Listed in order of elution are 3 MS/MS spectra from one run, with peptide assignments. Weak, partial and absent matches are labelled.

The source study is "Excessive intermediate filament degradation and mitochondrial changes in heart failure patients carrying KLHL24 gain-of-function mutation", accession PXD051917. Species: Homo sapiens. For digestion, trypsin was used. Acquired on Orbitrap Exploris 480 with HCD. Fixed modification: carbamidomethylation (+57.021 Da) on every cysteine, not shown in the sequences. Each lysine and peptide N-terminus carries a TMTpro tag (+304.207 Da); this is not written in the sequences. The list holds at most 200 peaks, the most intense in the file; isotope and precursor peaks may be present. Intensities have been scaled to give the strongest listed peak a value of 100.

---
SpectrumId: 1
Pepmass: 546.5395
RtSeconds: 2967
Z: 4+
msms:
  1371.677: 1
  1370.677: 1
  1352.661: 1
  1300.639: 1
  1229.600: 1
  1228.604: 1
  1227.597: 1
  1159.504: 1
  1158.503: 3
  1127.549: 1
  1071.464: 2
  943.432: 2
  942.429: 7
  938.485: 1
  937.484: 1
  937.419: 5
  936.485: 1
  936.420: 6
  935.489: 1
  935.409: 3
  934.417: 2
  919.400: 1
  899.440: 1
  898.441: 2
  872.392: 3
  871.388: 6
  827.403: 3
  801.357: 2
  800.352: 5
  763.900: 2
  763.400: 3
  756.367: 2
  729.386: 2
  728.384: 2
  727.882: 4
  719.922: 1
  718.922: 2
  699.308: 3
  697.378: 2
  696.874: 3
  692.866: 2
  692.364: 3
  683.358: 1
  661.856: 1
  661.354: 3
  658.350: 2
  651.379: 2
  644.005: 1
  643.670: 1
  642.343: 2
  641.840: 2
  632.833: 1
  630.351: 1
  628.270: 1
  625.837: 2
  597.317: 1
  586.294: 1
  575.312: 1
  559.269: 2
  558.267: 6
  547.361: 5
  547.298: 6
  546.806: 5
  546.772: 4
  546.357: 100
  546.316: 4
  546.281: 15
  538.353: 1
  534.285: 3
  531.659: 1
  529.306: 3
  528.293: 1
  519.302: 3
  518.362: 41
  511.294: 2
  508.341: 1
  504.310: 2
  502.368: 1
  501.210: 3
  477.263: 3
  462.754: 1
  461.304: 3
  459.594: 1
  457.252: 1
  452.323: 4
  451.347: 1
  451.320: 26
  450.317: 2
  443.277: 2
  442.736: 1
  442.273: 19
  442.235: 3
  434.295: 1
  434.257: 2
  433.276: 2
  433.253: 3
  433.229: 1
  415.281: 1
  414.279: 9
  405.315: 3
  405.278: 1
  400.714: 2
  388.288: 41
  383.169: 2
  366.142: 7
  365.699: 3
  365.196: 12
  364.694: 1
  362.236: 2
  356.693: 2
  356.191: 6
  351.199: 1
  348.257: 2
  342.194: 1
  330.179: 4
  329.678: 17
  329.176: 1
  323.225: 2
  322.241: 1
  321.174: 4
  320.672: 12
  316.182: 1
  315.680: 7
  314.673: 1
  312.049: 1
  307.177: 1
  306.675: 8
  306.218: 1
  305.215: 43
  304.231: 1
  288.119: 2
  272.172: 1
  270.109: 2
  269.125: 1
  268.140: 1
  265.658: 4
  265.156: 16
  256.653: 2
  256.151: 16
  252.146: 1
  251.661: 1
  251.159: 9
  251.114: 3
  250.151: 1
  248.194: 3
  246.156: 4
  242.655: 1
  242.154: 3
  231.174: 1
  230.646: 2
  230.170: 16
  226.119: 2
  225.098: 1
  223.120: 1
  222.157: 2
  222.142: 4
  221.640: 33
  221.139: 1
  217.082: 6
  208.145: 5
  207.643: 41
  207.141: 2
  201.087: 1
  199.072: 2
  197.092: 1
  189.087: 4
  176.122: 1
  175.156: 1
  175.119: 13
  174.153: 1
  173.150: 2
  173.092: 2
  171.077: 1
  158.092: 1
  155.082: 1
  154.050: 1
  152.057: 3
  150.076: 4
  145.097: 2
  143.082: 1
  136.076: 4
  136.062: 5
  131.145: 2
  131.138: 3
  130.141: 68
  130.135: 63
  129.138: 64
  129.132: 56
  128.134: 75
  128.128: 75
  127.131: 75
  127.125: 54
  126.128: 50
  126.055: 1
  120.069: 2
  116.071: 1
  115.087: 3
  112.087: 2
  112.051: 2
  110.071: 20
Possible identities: no peptide assigned

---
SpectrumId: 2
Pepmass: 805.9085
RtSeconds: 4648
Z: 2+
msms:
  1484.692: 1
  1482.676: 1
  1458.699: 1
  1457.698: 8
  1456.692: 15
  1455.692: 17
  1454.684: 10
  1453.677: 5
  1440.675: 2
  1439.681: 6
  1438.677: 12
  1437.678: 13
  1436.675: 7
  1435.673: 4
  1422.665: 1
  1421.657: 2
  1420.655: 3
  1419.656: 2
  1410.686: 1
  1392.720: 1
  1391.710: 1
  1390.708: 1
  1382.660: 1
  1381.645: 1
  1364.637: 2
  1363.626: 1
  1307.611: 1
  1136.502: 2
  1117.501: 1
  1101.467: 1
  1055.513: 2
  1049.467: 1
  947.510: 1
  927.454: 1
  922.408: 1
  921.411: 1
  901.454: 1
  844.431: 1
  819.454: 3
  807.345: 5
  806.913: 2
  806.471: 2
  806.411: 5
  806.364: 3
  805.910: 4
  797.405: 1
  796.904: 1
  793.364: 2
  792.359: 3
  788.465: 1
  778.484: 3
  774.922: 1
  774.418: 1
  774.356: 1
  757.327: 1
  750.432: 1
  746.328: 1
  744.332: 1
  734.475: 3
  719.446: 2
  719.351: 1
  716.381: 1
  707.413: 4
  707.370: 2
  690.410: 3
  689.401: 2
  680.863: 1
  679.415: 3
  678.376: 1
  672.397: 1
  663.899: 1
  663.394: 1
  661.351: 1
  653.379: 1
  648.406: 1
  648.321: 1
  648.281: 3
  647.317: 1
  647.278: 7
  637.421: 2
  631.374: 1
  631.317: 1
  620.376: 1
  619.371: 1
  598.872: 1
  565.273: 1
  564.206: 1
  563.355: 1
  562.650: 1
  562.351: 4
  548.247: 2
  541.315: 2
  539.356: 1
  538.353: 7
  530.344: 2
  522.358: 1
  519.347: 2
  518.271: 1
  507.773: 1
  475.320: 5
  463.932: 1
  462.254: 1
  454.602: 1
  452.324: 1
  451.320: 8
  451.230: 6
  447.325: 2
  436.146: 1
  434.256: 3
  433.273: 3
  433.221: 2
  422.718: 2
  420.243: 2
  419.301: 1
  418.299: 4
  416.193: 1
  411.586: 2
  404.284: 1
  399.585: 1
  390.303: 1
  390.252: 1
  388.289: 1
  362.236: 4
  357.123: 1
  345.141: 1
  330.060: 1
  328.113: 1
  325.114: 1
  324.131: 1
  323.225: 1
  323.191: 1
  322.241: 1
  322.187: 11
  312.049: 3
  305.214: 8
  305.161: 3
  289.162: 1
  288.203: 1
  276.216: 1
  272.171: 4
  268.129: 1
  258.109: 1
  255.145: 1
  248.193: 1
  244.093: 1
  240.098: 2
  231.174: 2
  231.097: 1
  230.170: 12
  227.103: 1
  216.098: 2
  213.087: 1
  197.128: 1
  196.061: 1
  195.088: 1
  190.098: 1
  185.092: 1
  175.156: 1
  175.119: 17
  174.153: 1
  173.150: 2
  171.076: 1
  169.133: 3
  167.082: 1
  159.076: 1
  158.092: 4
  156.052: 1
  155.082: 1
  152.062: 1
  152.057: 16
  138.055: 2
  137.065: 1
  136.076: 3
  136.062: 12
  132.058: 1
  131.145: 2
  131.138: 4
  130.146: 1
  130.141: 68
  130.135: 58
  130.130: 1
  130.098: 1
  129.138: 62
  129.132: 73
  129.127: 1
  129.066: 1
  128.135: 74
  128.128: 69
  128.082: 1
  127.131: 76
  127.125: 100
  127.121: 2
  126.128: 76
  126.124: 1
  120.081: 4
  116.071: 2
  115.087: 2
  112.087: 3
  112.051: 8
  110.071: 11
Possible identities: {"GISFIFCCFR": "possible"}
Identified fragments: 175.119 = y1, 322.187 = y2, 1049.467 = y7, 1136.502 = y8, 362.236 = b1, 475.320 = b2, 562.351 = b3, 158.092 = y1-NH3, 305.161 = y2-NH3, 447.325 = a2, 796.904 = parent-H2O++, 805.910 = parent++, 112.087 = imm(R-NH3), 120.081 = imm(F), 305.214 = tag ion, 126.124 = reporter, 126.128 = reporter, 127.121 = reporter, 127.125 = reporter, 127.131 = reporter, 128.128 = reporter, 128.135 = reporter, 129.127 = reporter, 129.132 = reporter, 129.138 = reporter, 130.130 = reporter, 130.135 = reporter, 130.141 = reporter, 130.146 = reporter, 131.138 = reporter, 131.145 = reporter, 323.191 = y2 isotope, 563.355 = b3 isotope, 797.405 = parent-H2O++ isotope, 806.411 = parent++ isotope, 806.913 = parent++ 2nd isotope

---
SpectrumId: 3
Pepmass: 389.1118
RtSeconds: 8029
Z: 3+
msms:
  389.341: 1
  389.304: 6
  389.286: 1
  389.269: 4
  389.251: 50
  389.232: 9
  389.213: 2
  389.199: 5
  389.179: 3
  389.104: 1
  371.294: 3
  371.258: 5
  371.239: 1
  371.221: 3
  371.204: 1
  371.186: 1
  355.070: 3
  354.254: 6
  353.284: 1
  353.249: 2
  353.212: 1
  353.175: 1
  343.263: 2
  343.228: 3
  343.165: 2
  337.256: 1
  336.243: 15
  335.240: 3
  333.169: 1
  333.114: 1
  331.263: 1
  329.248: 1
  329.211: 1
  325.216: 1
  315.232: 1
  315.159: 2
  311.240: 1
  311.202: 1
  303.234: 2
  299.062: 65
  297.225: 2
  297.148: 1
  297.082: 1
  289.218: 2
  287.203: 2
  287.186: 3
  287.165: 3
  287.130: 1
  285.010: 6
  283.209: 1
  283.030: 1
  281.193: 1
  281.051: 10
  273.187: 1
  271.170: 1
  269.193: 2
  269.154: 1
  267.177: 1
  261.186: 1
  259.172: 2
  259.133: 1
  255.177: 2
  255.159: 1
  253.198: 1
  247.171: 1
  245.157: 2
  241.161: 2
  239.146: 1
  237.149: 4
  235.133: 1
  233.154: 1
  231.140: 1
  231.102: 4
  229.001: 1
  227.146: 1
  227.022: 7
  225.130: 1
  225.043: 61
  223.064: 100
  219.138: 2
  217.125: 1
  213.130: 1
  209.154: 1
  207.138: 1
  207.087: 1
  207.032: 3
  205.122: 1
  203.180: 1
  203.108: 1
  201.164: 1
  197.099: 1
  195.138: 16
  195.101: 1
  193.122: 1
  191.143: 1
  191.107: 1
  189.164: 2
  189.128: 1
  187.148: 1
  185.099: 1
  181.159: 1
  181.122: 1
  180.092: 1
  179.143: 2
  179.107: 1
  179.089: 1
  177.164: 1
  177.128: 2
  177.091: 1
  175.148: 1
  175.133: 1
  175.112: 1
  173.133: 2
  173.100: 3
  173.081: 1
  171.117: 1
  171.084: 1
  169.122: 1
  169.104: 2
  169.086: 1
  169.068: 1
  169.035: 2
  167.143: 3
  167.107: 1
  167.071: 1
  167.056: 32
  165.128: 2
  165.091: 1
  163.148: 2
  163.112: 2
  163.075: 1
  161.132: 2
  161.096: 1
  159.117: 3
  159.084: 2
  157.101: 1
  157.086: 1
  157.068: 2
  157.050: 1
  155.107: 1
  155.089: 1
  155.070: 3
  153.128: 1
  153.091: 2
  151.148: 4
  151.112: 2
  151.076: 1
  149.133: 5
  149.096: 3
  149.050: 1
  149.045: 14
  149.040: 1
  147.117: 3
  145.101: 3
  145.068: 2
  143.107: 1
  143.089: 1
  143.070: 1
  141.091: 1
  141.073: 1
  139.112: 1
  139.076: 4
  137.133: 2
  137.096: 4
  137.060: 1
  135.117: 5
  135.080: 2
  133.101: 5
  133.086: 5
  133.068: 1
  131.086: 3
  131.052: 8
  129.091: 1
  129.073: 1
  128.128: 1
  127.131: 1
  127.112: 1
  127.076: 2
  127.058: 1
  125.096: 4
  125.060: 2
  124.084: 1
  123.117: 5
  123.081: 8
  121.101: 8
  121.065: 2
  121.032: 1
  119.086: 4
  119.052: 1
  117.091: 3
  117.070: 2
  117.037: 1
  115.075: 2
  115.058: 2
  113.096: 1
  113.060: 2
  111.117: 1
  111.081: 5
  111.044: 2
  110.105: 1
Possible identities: no peptide assigned